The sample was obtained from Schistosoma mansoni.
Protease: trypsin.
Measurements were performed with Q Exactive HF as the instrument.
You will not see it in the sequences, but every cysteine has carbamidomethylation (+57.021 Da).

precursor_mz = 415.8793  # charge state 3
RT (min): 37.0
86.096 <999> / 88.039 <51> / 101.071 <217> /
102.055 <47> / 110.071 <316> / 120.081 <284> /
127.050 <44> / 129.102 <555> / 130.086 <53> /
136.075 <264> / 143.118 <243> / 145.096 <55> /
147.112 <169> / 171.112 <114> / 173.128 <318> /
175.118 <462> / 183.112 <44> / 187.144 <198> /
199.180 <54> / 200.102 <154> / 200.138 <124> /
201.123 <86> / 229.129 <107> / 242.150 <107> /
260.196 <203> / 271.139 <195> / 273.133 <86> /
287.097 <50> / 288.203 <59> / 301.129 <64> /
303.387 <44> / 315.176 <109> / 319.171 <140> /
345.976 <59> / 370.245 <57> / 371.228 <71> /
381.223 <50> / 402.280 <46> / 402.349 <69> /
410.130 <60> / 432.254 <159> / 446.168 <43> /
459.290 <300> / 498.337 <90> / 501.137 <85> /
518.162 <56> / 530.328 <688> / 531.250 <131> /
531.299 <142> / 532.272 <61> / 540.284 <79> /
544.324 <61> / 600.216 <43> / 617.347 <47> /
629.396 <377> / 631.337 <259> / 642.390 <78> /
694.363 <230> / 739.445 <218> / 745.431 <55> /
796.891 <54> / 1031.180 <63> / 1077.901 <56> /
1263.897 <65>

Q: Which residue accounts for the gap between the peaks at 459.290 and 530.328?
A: Taking the difference yields 71.038, in agreement with alanine (A), residue mass 71.037.

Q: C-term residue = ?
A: Lysine [K].

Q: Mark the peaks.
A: {"imm. L/I": 86.096, "imm. D": 88.039, "imm. Q": 101.071, "y(1)-H2O": 129.102, "y(1)-NH3": 130.086, "y(1)": 147.112, "int. VAA": 242.150, "y(2)": 260.196, "int. AAQ": 271.139, "b(3)": 287.097, "y(3)-H2O": 370.245, "y(3)-NH3": 371.228, "int. DCAV": 446.168, "y(4)": 459.290, "b(5)-NH3": 501.137, "b(5)": 518.162, "y(5)": 530.328, "y(6)": 629.396}

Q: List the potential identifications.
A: GNDCAVVAAQLK
P(correct): 99%

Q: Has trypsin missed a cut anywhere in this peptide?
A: None present.

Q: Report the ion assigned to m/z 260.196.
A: The identity of the m/z 260.196 peak is y(2): the last 2 residues (LK), charge 1+.